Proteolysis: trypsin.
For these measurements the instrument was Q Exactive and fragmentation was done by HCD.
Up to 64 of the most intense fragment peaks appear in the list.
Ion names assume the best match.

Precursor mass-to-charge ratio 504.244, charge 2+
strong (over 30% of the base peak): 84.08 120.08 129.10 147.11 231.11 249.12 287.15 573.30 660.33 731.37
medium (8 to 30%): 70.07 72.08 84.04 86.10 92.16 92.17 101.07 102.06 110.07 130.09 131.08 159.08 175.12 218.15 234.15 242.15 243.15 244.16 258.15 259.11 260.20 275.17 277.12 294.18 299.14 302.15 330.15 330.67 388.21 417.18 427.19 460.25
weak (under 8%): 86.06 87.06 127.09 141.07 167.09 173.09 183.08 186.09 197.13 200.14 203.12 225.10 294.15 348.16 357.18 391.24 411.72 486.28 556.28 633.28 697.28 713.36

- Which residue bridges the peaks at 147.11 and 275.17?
  A gap of 128.06 fits glutamine (Q), residue mass 128.06.

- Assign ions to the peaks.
  147.11 (y1), 275.17 (y2), 460.25 (y4), 573.30 (y5), 287.15 (y5++), 660.33 (y6), 330.67 (y6++), 731.37 (y7), 277.12 (b2), 348.16 (b3), 129.10 (y1-H2O), 130.09 (y1-NH3), 258.15 (y2-NH3), 556.28 (y5-NH3), 713.36 (y7-H2O), 357.18 (y7-H2O++), 259.11 (b2-H2O), 330.15 (b3-H2O), 417.18 (b4-H2O), 102.06 (a1), 249.12 (a2), 131.08 (int(AS-CO)), 141.07 (int(AS-H2O)), 159.08 (int(AS)), 299.14 (int(P(+15.99)GQ)), 427.19 (int(P(+15.99)GQQ)), 70.07 (P immonium), 84.04 (E-H2O immonium), 84.08 (K-NH3 immonium), 101.07 (Q immonium), 120.08 (F immonium)

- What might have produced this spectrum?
  EFASP(+15.99)GQQK (90%)

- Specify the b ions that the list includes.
  b2 and b3.

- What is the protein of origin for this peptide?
  Voltage-gated monoatomic cation channel TMEM109 (Tmem109, Q3UBX0), residues 38 to 46.

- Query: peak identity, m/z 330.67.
  Identity of m/z 330.67: y6++ - the last 6 residues (SPGQQK), charge 2+.